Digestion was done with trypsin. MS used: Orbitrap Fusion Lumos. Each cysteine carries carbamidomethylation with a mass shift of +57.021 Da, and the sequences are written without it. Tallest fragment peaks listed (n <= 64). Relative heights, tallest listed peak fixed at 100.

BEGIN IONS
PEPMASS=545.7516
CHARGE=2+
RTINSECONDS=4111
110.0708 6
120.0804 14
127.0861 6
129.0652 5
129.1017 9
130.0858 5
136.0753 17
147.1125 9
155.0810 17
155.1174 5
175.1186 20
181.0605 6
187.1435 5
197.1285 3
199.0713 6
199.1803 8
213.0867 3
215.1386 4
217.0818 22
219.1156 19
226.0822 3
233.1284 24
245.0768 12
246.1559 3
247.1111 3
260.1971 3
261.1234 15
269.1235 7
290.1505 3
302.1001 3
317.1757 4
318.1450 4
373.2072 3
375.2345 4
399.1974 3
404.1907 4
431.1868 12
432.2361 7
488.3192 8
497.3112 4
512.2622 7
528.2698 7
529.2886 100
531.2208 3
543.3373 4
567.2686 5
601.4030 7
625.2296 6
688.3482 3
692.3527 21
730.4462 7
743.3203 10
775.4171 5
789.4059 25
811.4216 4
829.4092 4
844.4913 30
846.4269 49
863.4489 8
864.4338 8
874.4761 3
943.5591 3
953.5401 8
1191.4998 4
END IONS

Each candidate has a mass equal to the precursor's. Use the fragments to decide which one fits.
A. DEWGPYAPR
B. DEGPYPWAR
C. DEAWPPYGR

The peptide is DEGPYPWAR (B). Counting the matched b and y ions gives 3 for A, 9 for B and 3 for C.

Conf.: 0.99
Explained peaks:
mz,ion
127.0861,int GP-CO
136.0753,imm(Y)
155.0810,int GP
175.1186,y1
217.0818,a2
233.1284,int PY-CO
245.0768,b2
246.1559,y2
261.1234,int PY
302.1001,b3
318.1450,int GPY
432.2361,y3
512.2622,y4-NH3
529.2886,y4
692.3527,y5
789.4059,y6
846.4269,y7